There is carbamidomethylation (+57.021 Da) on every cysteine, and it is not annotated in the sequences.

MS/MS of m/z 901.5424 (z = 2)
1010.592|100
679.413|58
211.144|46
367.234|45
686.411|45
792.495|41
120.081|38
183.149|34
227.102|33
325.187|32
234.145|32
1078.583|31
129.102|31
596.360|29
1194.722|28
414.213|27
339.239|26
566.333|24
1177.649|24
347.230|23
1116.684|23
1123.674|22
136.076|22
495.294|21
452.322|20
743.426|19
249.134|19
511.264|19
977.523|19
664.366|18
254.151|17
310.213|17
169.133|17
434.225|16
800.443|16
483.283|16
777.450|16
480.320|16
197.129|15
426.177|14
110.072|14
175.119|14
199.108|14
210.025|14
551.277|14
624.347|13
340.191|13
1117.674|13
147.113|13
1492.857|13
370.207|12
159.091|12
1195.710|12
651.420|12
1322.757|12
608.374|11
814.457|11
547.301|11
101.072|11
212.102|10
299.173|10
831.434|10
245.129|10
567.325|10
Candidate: no reliable match
Observed mass: 1801.070 Da

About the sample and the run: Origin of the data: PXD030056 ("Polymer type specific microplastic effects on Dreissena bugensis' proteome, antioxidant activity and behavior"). The biological source of the sample is Dreissena rostriformis bugensis. Recorded for this sample: material: digestive gland. The digesting enzyme was trypsin. The spectra were recorded on Q Exactive HF-X.